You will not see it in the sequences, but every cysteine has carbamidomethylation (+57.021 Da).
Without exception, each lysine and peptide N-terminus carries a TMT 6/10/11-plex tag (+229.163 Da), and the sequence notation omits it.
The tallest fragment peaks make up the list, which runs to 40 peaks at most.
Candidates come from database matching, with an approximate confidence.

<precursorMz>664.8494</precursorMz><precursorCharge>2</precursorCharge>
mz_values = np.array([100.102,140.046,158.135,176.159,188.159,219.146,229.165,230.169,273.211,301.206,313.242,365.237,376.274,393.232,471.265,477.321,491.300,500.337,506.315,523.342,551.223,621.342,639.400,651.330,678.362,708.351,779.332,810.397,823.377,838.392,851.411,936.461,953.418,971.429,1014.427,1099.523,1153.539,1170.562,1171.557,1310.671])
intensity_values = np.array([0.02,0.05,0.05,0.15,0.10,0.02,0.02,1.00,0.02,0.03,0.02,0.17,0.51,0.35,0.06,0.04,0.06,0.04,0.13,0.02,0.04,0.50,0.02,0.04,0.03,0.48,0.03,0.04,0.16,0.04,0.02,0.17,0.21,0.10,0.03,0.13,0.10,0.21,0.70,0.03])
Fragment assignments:
ion	m/z
y1	376.274
y2	491.300
y3	651.330
y4	708.351
y5	823.377
y6	936.461
b1	393.232
b2	506.315
b3	621.342
b4	678.362
b5	838.392
b6	953.418
a1	365.237
a5	810.397
intact tag	230.169
Possible identities:
1. YLDGCDK [0.99]
Modified residues: only the fixed ones; Elemental formula: C52[13C]8H95N11[15N]2O18S; Precursor mass error: -0.4 ppm; Share of listed intensity explained: 66%; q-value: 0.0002; Species: Nematostella vectensis; Precursor neutral mass: 1327.684 Da; Stretches of unproven order: none

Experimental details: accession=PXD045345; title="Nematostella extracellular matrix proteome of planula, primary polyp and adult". Organism: Nematostella vectensis. Sample details: material: decellularized mesoglea (extracellular matrix). The protein sample was treated with trypsin for digestion. Note that the instrument was Q Exactive.